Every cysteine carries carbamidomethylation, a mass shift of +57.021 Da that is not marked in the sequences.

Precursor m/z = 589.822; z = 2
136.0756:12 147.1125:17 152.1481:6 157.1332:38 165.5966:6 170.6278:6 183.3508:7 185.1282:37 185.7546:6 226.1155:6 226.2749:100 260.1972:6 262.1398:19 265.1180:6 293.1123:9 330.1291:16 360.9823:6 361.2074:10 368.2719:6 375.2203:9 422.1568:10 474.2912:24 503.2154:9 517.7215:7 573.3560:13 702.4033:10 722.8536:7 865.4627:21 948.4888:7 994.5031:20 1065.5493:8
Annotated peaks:
m/z 147.11: y1
m/z 262.14: y2
m/z 361.21: y3
m/z 474.29: y4
m/z 573.36: y5
m/z 702.40: y6
m/z 865.46: y7
m/z 994.50: y8
m/z 1065.55: y9
m/z 185.13: b2
m/z 157.13: a2
m/z 265.12: internal-EY-28
m/z 293.11: internal-EY
m/z 422.16: internal-EYE
m/z 136.08: immonium Y
Sequences that fit:
- LAEYEVLVDK (prob. 99%)
Modified residues: none
Molecular formula: C54H87N11O18
Bond coverage: 9 of 9
From protein: DUF7605 domain-containing protein (CHLRE_06g278087v5, A0A2K3DNT0)
Residues: 1426-1435
Species: Chlamydomonas reinhardtii
Observed mass: 1177.629 Da
Order not shown by the fragments: none

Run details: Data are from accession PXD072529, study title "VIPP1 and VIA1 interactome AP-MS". The study's record names Synechocystis sp. PCC 6803 and Chlamydomonas reinhardtii. Experimental condition: extract: co-immunoprecipitation eluate, in-gel trypsin digest. Digestion protease: trypsin. Fragmentation mode: HCD.